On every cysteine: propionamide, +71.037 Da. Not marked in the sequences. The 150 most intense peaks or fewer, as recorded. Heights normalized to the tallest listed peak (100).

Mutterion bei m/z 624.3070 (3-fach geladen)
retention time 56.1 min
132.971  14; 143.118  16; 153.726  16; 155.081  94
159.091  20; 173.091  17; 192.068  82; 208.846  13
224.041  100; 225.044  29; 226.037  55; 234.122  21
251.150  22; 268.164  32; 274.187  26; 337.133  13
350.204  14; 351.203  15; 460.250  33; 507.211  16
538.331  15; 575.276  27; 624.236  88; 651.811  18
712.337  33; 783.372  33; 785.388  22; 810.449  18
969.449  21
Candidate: ATEPGLFSVWAHN(deam)GEVR
Match confidence: 0.99
PTMs: deamidation on N13
Calculated mass: 1869.9010 Da
Error: -1.0 ppm
Share of listed intensity explained: 41%
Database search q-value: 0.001
Residues the ladder does not order: A1-T2, P4-L6, F7-V9, G14-E15, V16-R17
Fragment ions:
ion	m/z
y2	274.187
y4	460.250
y5	575.276
y6	712.337
y7	783.372
y8	969.449
y11^2	651.811
y14^2	785.388
b2	173.091
b2-18	155.081
internal PGL	268.164
imm W	159.091

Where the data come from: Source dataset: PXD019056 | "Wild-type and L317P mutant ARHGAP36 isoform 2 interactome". The material is from Mus musculus. Sample conditions: strain: NIH-3T3; material: fibroblast cells; treatment: retroviral transduction of ARHGAP36-LAP; time: 24 hours after transduction; medium: DMEM with 10% calf serum; extract: LAP tandem affinity purification (anti-GFP and S-protein beads), on-bead digest. Protein cleavage by trypsin.